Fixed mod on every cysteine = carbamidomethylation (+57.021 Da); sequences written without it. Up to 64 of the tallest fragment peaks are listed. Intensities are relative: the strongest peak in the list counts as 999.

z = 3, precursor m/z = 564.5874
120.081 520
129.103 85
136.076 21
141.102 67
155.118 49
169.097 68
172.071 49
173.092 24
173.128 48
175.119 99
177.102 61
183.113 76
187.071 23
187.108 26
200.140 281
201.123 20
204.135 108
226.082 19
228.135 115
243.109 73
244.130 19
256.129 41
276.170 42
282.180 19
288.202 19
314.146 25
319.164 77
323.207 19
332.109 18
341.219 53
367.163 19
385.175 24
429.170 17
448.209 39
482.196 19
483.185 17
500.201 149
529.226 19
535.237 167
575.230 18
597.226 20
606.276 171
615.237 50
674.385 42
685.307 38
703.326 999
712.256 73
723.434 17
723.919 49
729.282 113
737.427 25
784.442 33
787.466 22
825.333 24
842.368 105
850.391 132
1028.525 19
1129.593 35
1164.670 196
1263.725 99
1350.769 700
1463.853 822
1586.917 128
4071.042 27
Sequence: NGAADADNLFPASEDGK
Confidence: high
Modified residues: none | Chemical formula: C70H106N20O29 | Calculated mass: 1690.7435 Da | Precursor mass error: -1.8 ppm | Share of listed intensity explained: 57% | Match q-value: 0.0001 | Residues the ladder does not order: N1-G2, A6-D7, G16-K17
Ions assigned:
  703.326 y7
  120.081 Imm-F
  200.140 int(NL-CO)
  606.276 y6
  535.237 y5
  500.201 int(PASED)
  850.391 y8
  228.135 int(NL)
  729.282 b8
  204.135 y2
  842.368 b9
  129.103 y1-H2O
  319.164 y3
  243.109 b3
  712.256 b8-NH3
  169.097 int(PA)
  141.102 int(PA-CO)
  615.237 b7
  172.071 b2
  256.129 int(PAS)
  448.209 y4
  685.307 y7-H2O
  187.108 y2-NH3
  314.146 b4
  825.333 b9-NH3
  385.175 int(PASE)
  187.071 int(AD)
  597.226 b7-H2O
  226.082 b3-NH3
  482.196 b6-H2O
  332.109 int(SED)
  429.170 b5
  483.185 b6-NH3

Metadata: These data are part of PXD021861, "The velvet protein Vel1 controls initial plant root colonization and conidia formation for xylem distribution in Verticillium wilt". Species sampled: Verticillium dahliae JR2. Proteins were subjected to digestion with trypsin. For these measurements the instrument was Q Exactive HF. Processing: isotope clusters collapsed and converted to charge 1; other peaks left as measured.